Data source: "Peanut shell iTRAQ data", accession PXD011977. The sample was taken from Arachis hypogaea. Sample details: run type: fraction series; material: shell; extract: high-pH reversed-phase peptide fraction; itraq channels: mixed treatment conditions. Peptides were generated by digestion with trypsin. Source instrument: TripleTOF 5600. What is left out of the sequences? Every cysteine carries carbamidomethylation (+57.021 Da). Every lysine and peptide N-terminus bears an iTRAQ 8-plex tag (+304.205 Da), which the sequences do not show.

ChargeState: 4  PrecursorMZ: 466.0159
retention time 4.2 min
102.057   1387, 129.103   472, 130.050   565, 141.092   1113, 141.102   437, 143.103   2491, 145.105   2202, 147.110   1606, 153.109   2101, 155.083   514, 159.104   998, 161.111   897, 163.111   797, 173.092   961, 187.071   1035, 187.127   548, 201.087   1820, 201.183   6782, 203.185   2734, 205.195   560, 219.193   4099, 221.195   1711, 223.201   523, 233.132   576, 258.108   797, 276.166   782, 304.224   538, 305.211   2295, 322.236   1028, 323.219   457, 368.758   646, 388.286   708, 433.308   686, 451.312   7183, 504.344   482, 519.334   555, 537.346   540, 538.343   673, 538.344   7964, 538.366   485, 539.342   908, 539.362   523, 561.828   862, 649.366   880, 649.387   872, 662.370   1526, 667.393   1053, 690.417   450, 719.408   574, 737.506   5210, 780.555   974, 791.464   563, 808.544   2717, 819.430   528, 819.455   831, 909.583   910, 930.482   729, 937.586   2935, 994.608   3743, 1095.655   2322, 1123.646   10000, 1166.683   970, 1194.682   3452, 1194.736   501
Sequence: KAEGEAESK (very strong, 99%)
Formula: C59[13C]21H137N20[15N]3O26
Calculated monoisotopic mass: 1860.0721 Da
Intensity explained: 54%
Residues whose order the peaks leave open: none
Annotated peaks: y1 +K (451.312), y2 +S (538.344), y3 +E (667.393), b1 +K (737.506), b2 +A (808.544), b3 +E (937.586), b4 +G (994.608), b5 +E (1123.646), b6 +A (1194.682), b7++ +E (662.370), a2 (780.555), a3 (909.583), a5 (1095.655), a6 (1166.683), int(AE-CO) (173.092), int(EG) (187.071), int(AE) (201.087), int(AEG) (258.108), whole tag (305.211)